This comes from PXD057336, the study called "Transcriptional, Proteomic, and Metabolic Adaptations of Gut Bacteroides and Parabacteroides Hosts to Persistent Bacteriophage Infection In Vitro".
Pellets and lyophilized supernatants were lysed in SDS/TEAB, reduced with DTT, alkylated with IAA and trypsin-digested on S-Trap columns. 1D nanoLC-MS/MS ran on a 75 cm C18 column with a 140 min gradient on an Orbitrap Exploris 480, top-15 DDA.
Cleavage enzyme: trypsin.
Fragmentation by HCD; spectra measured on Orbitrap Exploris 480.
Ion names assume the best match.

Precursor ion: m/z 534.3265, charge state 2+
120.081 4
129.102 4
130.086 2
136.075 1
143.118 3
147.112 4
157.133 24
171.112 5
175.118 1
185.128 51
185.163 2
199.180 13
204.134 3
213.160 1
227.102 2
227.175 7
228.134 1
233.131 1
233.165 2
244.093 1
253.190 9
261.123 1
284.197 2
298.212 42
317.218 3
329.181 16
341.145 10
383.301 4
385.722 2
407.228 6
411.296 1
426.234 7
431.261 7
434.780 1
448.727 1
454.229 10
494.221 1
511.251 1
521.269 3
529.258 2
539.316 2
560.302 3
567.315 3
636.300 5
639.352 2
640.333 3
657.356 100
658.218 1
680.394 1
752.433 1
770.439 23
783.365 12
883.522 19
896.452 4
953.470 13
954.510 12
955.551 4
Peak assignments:
y1-H2O	129.102
y1-NH3	130.086
y1	147.112
a2	157.133
b2	185.128
internal LL-CO	199.180
y2	204.134
internal PE	227.102
internal LL	227.175
internal NI	228.134
internal EN	244.093
b3	298.212
y3	317.218
y6^2	329.181
internal PEN	341.145
a4	383.301
y7^2	385.722
b4	411.296
y4	431.261
internal LPEN	454.229
internal PENIG	511.251
y5	560.302
y6-NH3	640.333
y6	657.356
y7-H2O	752.433
y7	770.439
y8	883.522
Match: LALLPENIGK - almost certain, 99%
Calculated monoisotopic mass: 1066.6386 Da
Precursor error: -0.2 ppm
Share of listed intensity explained: 76%
Bond coverage: 8 of 9
From protein: Cysteine synthase (cysK, A0A412P770)
Protein positions: 280-289
Neutral mass: 1066.638 Da
Order not shown by the fragments: L1-A2
Probably co-isolated: LGLFDNPYK/2 at m/z 533.78, with b2 171.112, b3 284.197, y3 407.228, y4 521.269, y5 636.300, y6 783.365, y7 896.452, y8 953.470